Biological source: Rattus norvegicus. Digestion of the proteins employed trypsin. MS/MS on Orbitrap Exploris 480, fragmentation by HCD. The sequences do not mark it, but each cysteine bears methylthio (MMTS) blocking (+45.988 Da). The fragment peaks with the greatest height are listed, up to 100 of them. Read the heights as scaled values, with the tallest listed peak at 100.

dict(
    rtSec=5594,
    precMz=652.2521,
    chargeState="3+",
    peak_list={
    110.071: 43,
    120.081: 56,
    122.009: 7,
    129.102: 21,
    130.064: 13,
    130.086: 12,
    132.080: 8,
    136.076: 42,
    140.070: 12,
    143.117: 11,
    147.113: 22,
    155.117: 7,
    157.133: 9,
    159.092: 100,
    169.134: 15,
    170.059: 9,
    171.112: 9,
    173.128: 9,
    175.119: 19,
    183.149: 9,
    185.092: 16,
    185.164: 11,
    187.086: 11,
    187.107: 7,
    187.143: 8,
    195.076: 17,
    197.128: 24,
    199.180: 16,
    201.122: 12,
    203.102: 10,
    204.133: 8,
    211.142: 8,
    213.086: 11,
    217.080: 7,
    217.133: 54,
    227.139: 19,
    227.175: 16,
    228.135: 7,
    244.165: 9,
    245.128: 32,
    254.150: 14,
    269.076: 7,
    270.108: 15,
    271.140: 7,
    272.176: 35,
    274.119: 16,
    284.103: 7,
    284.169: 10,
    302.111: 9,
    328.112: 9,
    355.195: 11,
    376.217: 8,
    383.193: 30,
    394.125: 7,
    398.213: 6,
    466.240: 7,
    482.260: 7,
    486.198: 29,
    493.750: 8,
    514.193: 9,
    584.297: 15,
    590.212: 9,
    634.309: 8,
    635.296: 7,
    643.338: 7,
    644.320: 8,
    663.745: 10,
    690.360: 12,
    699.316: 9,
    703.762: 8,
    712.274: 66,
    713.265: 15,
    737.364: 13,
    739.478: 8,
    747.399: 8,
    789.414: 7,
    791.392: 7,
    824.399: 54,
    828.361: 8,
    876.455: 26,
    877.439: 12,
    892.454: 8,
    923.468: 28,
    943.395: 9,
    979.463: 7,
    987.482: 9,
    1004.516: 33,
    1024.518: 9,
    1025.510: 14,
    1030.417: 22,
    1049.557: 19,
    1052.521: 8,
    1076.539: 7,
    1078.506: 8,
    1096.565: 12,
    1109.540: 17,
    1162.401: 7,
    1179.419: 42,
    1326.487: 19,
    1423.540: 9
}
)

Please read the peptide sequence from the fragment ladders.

The precursor, m/z 652.2521 with charge state 3+, has neutral mass 1953.734 Da.

Take water plus a proton (19.018) as the start and read the y series from the C-terminus:
y1 147.113: +128.095 = K
y2 284.169: +137.056 = H
y3 398.213: +114.044 = N
y4 584.297: +186.084 = W
y5 699.316: +115.019 = D
y6 828.361: +129.045 = E
y7 943.395: +115.034 = D
y8 1030.417: +87.022 = S
y9 1179.419: +149.002 = C(+45.99)
y10 1326.487: +147.068 = F
y11 1423.540: +97.053 = P
From the end of the y ladder to the whole peptide (MH+): 531.20 = a stretch of undetermined residues

These singly charged ions give only part of the sequence: {531.20}PFCSDEDWNHK.

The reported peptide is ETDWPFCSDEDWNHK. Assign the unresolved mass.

ETDW accounts for the 531.20 gap (calc. 531.197).
Whole peptide: calculated 1953.730 Da, measured 1953.734.

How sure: 99%
Interpreted peaks: 110.071 -> imm. H | 120.081 -> imm. F | 129.102 -> y1-H2O | 130.086 -> y1-NH3 | 147.113 -> y1 | 159.092 -> imm. W | 203.102 -> a2 | 213.086 -> b2-H2O | 284.169 -> y2 | 328.112 -> b3-H2O | 394.125 -> int. PFC | 398.213 -> y3 | 514.193 -> b4-H2O | 584.297 -> y4 | 590.212 -> y9++ | 663.745 -> y10++ | 699.316 -> y5 | 703.762 -> y11-NH3++ | 712.274 -> y11++ | 828.361 -> y6 | 943.395 -> y7 | 1030.417 -> y8 | 1162.401 -> y9-NH3 | 1179.419 -> y9 | 1326.487 -> y10 | 1423.540 -> y11